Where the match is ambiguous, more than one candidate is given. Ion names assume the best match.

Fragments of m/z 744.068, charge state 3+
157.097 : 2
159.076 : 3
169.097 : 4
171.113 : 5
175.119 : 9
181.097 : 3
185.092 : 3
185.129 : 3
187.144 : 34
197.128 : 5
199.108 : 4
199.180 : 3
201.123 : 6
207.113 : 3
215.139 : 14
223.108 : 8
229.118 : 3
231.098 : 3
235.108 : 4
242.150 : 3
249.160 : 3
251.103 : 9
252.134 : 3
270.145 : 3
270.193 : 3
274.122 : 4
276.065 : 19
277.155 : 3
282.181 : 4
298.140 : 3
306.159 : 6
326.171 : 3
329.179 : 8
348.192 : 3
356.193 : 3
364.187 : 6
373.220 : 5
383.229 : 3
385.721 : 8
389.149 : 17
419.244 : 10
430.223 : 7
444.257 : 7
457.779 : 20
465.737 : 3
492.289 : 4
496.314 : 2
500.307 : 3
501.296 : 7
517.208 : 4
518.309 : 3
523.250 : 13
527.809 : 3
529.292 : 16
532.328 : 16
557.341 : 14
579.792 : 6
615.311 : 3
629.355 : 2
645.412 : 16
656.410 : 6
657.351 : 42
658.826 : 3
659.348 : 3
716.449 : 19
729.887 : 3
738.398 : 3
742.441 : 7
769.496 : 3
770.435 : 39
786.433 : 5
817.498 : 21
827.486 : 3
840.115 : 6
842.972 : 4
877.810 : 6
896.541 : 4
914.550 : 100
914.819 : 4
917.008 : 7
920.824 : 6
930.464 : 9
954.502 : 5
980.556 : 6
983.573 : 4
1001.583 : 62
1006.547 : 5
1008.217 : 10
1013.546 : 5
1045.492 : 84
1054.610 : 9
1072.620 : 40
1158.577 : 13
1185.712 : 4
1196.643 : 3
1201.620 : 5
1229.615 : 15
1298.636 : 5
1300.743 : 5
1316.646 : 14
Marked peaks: 175.119 is y1 +R | 306.159 is y2 +M | 419.244 is y3 +I | 532.328 is y4 +L | 645.412 is y5 +L | 716.449 is y6 +A | 817.498 is y7 +T | 914.550 is y8 +P | 457.779 is y8++ | 1001.583 is y9 +S | 501.296 is y9++ | 1072.620 is y10 +A | 1185.712 is y11 +L | 270.193 is b2 +RI | 430.223 is b3 +C[Carbamidomethyl] | 529.292 is b4 +V | 657.351 is b5 +Q | 329.179 is b5++ | 770.435 is b6 +L | 385.721 is b6++ | 930.464 is b7 +C[Carbamidomethyl] | 465.737 is b7++ | 1045.492 is b8 +D | 523.250 is b8++ | 1158.577 is b9 +L | 579.792 is b9++ | 1229.615 is b10 +A | 615.311 is b10++ | 1316.646 is b11 +S | 658.826 is b11++ | 896.541 is y8-H2O | 983.573 is y9-H2O | 492.289 is y9-H2O++ | 1054.610 is y10-H2O | 527.809 is y10-H2O++ | 1298.636 is b11-H2O | 954.502 is b17-NH3++ | 629.355 is a5 | 742.441 is a6 | 1201.620 is a10 | 738.398 is parent-NH3+++ | 157.097 is internal SP-CO | 159.076 is internal AS | 171.113 is internal PT-CO | 181.097 is internal PT-H2O | 185.092 is internal SP | 185.129 is internal LA | 199.108 is internal PT | 201.123 is internal DL-CO | 229.118 is internal DL | 242.150 is internal QL | 252.134 is internal PTA-H2O | 270.145 is internal PTA | 274.122 is internal IC[Carbamidomethyl] | 276.065 is internal C[Carbamidomethyl]D | 383.229 is internal PTAL | 389.149 is internal LC[Carbamidomethyl]D | 496.314 is internal PTALL | 517.208 is internal QLC[Carbamidomethyl]D
Interpretation: RIC[Carbamidomethyl]VQLC[Carbamidomethyl]DLASPTALLIMR, probability 99%
Formula: C95H168N28O27S3
Calculated monoisotopic mass: 2229.1796 Da
Share of listed intensity explained: 76%
Backbone bonds with an ion: 17 of 18
Taxon: Homo sapiens
Observed mass: 2229.182 Da
Order taken from the database: R1-I2
Probable co-eluting peptide: TLAYLLPAIVHINHQPYLERGDGPIC[Carbamidomethyl]LVLAPTR [z=5] - 215.139 is b2 | 373.220 is y3 | 444.257 is y4 | 557.341 is y5 | 656.410 is y6 | 769.496 is y7

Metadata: The sample was obtained from Homo sapiens. Conditions of this sample: strain: HEK293T; material: cells; treatment: control immunoprecipitation. enzyme=trypsin. For these spectra the fragmentation method was HCD.